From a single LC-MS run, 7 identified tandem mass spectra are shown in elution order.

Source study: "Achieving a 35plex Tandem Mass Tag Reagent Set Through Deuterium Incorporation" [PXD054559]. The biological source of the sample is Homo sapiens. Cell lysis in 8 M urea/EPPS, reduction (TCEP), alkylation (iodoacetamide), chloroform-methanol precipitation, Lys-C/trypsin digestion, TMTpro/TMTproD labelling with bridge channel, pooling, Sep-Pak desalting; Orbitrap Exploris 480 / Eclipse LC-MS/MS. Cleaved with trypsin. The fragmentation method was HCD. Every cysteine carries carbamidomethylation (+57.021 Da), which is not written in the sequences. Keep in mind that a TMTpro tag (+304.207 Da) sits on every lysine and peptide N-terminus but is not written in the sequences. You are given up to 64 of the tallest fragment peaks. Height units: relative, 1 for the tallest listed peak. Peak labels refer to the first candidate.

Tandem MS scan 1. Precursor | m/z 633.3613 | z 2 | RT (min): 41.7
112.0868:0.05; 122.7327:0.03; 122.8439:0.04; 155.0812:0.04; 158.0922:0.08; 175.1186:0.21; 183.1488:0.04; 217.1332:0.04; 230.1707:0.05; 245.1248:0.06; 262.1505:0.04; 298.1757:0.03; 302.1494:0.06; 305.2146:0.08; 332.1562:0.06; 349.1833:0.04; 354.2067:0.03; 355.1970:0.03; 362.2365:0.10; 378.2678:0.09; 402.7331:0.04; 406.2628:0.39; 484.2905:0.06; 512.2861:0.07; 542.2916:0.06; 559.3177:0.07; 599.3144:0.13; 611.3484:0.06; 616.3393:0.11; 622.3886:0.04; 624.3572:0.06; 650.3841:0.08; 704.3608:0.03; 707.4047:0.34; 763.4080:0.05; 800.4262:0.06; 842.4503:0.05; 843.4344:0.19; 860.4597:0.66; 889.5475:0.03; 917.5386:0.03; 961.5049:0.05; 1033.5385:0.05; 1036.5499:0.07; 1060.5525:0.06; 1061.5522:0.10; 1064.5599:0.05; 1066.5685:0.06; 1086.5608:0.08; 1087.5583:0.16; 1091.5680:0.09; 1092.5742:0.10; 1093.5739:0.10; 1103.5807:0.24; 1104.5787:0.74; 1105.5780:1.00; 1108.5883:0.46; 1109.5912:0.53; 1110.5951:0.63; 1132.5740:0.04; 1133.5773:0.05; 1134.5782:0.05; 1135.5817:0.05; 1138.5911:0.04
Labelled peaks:
y1: 175.1186
y2: 262.1505
y3: 349.1833
y5: 559.3177
y6: 616.3393
y7: 763.4080
y8: 860.4597
b1: 406.2628
b3: 650.3841
b4: 707.4047
b6: 917.5386
y1-NH3: 158.0922
y2-NH3: 245.1248
y3-NH3: 332.1562
y5-NH3: 542.2916
y6-NH3: 599.3144
y8-H2O: 842.4503
y8-NH3: 843.4344
a1: 378.2678
a3: 622.3886
a6: 889.5475
p-H2O^2: 624.3572
internal PLS: 298.1757
internal PFG: 302.1494
internal GPLS: 355.1970
internal PFGPL: 512.2861
Imm-R-NH3: 112.0868
intact tag: 305.2146
Possible peptides:
- TPFGPLSSR, high
Chemical formula: C51[13C]7H93N13[15N]2O16 | Error: -1.6 ppm | Bond coverage: 7 of 8 | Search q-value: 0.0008 | Source protein: Forkhead box protein K1 (FOXK1, P85037) | Order not shown by the fragments: P5-L6

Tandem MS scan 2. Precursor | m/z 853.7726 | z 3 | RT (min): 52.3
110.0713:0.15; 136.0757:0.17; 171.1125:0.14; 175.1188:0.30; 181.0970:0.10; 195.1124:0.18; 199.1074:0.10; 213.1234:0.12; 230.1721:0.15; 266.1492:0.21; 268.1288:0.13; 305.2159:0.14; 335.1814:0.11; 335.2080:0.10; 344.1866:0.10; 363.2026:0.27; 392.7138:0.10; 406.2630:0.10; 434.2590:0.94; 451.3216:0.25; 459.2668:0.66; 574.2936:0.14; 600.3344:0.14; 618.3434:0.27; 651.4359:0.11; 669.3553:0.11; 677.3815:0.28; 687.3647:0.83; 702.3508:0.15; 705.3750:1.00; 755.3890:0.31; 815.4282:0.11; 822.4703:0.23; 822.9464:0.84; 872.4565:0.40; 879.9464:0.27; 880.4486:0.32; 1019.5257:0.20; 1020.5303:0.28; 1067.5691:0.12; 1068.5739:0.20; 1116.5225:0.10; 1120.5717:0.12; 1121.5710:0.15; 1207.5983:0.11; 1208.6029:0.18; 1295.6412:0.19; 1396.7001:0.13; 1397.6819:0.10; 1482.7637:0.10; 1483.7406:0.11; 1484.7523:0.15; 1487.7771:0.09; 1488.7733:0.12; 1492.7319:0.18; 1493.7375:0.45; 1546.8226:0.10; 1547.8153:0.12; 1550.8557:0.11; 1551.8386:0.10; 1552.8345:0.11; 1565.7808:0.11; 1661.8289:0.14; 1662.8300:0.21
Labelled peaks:
y1: 175.1188
y4: 459.2668
y5: 574.2936
y6: 702.3508
y7: 815.4282
y8: 872.4565
y9: 1019.5257
y10: 1120.5717
y11: 1207.5983
y14: 1492.7319
b1: 434.2590
b3: 618.3434
b4: 705.3750
b8: 1067.5691
b3-H2O: 600.3344
b4-H2O: 687.3647
a1: 406.2630
a4: 677.3815
internal GL: 171.1125
internal PT-H2O: 181.0970
internal PP: 195.1124
internal PT: 199.1074
internal PPA: 266.1492
internal PPPA: 363.2026
intact tag: 305.2159
y10 M+1: 1121.5710
Possible peptides:
- EPSSPPPAPTSSTFGLQDGNLR, high
Chemical formula: C105[13C]7H176N28[15N]2O38 | Error: +0.9 ppm | Bond coverage: 13 of 21 | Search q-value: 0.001 | Source protein: MICOS complex subunit MIC25 (CHCHD6, Q9BRQ6) | Order not shown by the fragments: P2-S3, P5-A8, P9-S11, G19-L21

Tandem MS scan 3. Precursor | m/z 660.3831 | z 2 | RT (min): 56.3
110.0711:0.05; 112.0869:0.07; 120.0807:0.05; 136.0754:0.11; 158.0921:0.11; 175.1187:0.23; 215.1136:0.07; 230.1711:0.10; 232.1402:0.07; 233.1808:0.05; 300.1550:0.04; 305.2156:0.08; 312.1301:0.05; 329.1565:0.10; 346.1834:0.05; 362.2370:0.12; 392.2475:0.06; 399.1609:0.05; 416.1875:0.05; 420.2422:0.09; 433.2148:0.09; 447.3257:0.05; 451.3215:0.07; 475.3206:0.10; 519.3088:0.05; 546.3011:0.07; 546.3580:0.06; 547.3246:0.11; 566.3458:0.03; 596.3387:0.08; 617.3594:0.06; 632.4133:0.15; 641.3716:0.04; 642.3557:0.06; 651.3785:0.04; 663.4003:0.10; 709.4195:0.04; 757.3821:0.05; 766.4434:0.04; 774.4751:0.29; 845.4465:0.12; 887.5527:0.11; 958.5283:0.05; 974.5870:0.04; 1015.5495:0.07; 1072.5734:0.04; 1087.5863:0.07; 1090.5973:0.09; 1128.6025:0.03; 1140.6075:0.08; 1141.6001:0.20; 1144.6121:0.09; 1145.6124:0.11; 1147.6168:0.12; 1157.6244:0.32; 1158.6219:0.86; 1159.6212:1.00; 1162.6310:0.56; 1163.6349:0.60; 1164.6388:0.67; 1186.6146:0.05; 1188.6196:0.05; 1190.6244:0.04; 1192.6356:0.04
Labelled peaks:
y1: 175.1187
y2: 232.1402
y3: 346.1834
y4: 433.2148
y5: 546.3011
y8: 845.4465
y9: 958.5283
b1: 362.2370
b2: 475.3206
b3: 546.3580
b5: 774.4751
b6: 887.5527
b7: 974.5870
y1-NH3: 158.0921
y2-NH3: 215.1136
y3-NH3: 329.1565
y4-NH3: 416.1875
y6-H2O: 641.3716
y6-NH3: 642.3557
y7-NH3: 757.3821
a2: 447.3257
p-H2O^2: 651.3785
internal IAD: 300.1550
Imm-R-NH3: 112.0869
intact tag: 305.2156
Possible peptides:
- GIADLLSNGR, high
Chemical formula: C50[13C]7H99N15[15N]2O18 | Error: -1.0 ppm | Bond coverage: 8 of 9 | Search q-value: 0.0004 | Source protein: DNA topoisomerase 3-alpha (TOP3A, Q13472) | Order not shown by the fragments: D4-L5

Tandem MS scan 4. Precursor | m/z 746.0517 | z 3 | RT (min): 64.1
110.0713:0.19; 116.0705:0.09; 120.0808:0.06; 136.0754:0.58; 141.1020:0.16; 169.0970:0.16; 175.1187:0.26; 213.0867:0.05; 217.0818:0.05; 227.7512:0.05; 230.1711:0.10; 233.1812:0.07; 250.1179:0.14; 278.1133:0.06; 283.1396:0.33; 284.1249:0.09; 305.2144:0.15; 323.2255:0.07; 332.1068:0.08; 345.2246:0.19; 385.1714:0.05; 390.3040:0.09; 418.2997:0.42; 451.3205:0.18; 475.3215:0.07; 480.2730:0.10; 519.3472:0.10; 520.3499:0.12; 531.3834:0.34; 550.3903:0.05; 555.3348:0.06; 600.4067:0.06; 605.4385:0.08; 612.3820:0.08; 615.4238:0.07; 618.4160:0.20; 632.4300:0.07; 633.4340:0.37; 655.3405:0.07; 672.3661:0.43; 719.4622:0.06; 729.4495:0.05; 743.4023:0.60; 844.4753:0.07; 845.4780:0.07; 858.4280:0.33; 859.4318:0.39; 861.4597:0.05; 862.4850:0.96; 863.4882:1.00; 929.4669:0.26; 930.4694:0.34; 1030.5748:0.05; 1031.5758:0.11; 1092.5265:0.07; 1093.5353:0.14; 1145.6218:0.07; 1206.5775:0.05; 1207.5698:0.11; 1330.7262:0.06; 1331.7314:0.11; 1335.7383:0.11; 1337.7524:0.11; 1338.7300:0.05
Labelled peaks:
y1: 175.1187
y3: 345.2246
y6: 672.3661
y7: 743.4023
y8: 858.4280
y9: 929.4669
y10: 1092.5265
y11: 1206.5775
b1: 418.2997
b2: 531.3834
b3: 618.4160
b5: 862.4850
b7: 1030.5748
y6-NH3: 655.3405
b3-H2O: 600.4067
b4-H2O: 729.4495
b5-H2O: 844.4753
a1: 390.3040
internal PA-CO: 141.1020
internal PA: 169.0970
internal DP: 213.0867
internal SE: 217.0818
internal NY-CO: 250.1179
internal NY: 278.1133
internal PAN: 283.1396
internal DPA: 284.1249
internal SED: 332.1068
internal DAPT: 385.1714
Imm-Y: 136.0754
intact tag: 305.2144
b5 M+1: 863.4882
Possible peptides:
- LLSEDPANYADAPTEGIR, high
Chemical formula: C91[13C]7H155N23[15N]2O34 | Error: -0.5 ppm | Bond coverage: 12 of 17 | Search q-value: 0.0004 | Source protein: 5-oxoprolinase (OPLAH, O14841) | Order not shown by the fragments: E4-D5, P6-A7, P13-E15, G16-I17

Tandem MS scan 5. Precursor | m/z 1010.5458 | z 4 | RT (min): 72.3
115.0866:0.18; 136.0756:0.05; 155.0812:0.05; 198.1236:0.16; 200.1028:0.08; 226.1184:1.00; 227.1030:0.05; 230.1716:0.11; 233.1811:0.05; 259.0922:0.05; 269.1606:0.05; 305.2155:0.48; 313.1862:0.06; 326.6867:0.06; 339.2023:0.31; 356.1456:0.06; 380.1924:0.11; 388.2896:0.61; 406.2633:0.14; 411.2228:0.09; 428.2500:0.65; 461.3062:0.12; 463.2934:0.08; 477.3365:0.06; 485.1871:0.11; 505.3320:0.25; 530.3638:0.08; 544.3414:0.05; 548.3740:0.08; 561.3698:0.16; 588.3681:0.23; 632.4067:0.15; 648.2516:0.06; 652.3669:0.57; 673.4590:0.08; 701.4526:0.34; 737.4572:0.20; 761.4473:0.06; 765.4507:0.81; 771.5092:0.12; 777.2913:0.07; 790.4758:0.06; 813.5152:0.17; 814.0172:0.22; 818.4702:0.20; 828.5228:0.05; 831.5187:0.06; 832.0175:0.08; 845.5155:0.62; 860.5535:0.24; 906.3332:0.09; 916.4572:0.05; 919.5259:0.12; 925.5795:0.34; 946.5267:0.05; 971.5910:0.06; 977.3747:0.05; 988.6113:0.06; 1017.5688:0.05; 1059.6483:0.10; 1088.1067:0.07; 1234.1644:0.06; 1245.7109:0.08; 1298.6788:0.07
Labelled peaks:
y4: 428.2500
y5: 860.5535
y6: 988.6113
y7: 1059.6483
y9: 1245.7109
b1: 406.2633
b2: 505.3320
b3: 652.3669
b4: 765.4507
b6: 919.5259
b10^2: 845.5155
y3-H2O: 313.1862
y4-NH3: 411.2228
y6-NH3: 971.5910
b3-CH4SO: 588.3681
b4-CH4SO: 701.4526
a2: 477.3365
a4: 737.4572
internal PQL: 339.2023
internal PEE: 356.1456
internal PGPQ: 380.1924
internal PEEE: 485.1871
internal AQK: 632.4067
internal PEEEY: 648.2516
internal EAQK: 761.4473
internal PQLK: 771.5092
internal PEEEYE: 777.2913
internal PGPQLK: 925.5795
Imm-Y: 136.0756
intact tag: 305.2155
Possible peptides:
- TVM[+15.9949]IPGPQLKPEEEYEEAQGEAQKPQLA, fairly high
Chemical formula: C160[13C]21H291N37[15N]6O57S | Error: +2.5 ppm | Bond coverage: 11 of 27 | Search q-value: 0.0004 | Source protein: Large ribosomal subunit protein mL45 (MRPL45, Q9BRJ2) | Order not shown by the fragments: P5-G6, P7-K10, P11-Q19, G20-E21, P25-A28

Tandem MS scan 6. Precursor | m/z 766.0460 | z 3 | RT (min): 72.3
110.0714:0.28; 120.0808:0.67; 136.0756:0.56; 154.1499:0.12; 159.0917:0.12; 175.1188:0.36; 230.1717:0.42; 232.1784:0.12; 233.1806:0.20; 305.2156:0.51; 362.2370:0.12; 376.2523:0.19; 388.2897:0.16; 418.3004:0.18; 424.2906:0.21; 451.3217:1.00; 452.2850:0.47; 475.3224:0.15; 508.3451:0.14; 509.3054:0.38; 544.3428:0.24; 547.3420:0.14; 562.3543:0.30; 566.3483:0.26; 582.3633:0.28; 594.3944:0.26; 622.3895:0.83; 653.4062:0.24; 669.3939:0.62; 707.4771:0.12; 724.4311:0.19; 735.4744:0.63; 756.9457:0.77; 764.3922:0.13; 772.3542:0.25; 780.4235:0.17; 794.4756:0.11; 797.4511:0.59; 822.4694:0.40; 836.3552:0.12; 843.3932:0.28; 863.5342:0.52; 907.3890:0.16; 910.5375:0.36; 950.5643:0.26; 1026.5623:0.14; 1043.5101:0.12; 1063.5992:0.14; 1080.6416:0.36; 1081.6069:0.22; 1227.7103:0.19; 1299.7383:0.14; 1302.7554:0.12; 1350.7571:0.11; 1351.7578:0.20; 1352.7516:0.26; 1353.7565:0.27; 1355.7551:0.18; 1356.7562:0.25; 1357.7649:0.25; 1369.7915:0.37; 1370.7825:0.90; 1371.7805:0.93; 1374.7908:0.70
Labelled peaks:
y1: 175.1188
y7: 836.3552
y8: 907.3890
b1: 362.2370
b2: 475.3224
b3: 562.3543
b5: 822.4694
b7: 1026.5623
y8-CH4SO: 843.3932
y10-CH4SO: 1043.5101
b3-H2O: 544.3428
a5: 794.4756
Imm-F: 120.0808
Imm-Y: 136.0756
intact tag: 305.2156
Possible peptides:
- GISPYFGYSIAGNM[+15.9949]DLDR, fairly high
Chemical formula: C96[13C]7H155N23[15N]2O32S | Error: -0.2 ppm | Bond coverage: 8 of 17 | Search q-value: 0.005 | Source protein: Integrin alpha-6 (ITGA6, P23229) | Order not shown by the fragments: P4-Y5, F6-G7, Y8-I10, G12-D17
Probably mixed in: FGLIQSMK, charge 2, m/z 766.46; its peaks: y1 451.3217, b2 509.3054, y2 582.3633, b3 622.3895, y3 669.3939, b4 735.4744, y4 797.4511, b5 863.5342, y5 910.5375, b6 950.5643, y7 1080.6416, b7 1081.6069

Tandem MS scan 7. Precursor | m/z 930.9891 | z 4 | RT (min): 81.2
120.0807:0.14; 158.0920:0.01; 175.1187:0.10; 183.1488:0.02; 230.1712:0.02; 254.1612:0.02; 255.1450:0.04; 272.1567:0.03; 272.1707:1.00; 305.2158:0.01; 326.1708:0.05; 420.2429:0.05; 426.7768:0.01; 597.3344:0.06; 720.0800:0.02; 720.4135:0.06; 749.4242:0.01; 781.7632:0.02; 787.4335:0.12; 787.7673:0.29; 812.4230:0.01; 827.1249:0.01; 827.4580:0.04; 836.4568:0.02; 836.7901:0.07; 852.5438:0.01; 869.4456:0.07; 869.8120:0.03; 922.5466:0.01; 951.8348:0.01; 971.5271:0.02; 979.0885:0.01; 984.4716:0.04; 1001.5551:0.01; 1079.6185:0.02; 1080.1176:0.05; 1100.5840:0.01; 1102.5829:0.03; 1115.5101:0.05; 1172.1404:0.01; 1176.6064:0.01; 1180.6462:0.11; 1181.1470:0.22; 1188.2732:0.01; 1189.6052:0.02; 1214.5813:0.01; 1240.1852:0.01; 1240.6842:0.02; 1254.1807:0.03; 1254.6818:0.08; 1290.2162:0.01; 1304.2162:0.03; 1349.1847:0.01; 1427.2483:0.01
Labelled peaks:
y1: 175.1187
y2: 272.1707
y5: 597.3344
y7: 812.4230
y8: 869.4456
y9: 984.4716
y10: 1115.5101
y11: 1214.5813
b1: 420.2429
b2: 852.5438
b2^2: 426.7768
b13^2: 1079.6185
b13^3: 720.0800
b15^2: 1180.6462
b15^3: 787.4335
b16^2: 1254.1807
b16^3: 836.4568
y1-NH3: 158.0920
y2-H2O: 254.1612
y2-NH3: 255.1450
b15-NH3^2: 1172.1404
internal PLD: 326.1708
Imm-F: 120.0807
intact tag: 305.2158
b13^3 M+1: 720.4135
b15^3 M+1: 787.7673
b13^2 M+1: 1080.1176
b15^2 M+1: 1181.1470
b16^2 M+1: 1254.6818
Possible peptides:
- DKPVQIRPWNLSDSDFVMDGSQPLDPR, fairly high
Chemical formula: C152[13C]14H260N40[15N]4O50S | Error: +1.2 ppm | Bond coverage: 12 of 26 | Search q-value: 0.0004 | Order not shown by the fragments: P3-D13, S14-D15, S21-Q22, P23-D25